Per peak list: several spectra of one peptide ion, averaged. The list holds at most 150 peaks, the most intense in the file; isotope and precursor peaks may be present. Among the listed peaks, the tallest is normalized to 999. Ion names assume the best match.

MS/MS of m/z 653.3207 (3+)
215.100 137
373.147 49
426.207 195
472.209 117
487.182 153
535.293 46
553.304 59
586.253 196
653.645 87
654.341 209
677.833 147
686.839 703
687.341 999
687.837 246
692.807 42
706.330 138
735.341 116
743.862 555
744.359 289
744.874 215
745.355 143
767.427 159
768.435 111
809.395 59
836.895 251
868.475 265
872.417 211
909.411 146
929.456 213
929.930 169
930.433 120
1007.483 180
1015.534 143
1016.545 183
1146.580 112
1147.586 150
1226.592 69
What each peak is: y5+ = 553.304 | y7+ +LT = 767.427 | y8+ +T = 868.475 | y9+ +F = 1015.534 | y10+ +M = 1146.580 | y12++ +PE = 686.839 | y13++ +N = 743.862 | y14++ +W = 836.895 | y15++ +A = 872.417 | y16++ +D = 929.930 | b2+ +VD = 215.100 | b4+ +AW = 472.209 | b5+ +N = 586.253 | y5-H2O+ = 535.293 | y12-H2O++ = 677.833 | y13-NH3++ = 735.341 | DAW internal = 373.147 | DAWN internal = 487.182 | y12++ isotope = 687.341 | y12++ 2nd isotope = 687.837 | y13++ isotope = 744.359 | y13++ 2nd isotope = 744.874 | y7+ isotope = 768.435 | y16++ isotope = 930.433 | y9+ isotope = 1016.545 | y10+ isotope = 1147.586
Plausible peptides:
- VDAWNPEMFTLTHTPAK - 0.99
Modified residues: none
Calculated mass: 1956.9404 Da
Order not shown by the fragments: P6-E7, L11-T12, H13-K17

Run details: The specimen is from Zea mays. Fragmentation: CID.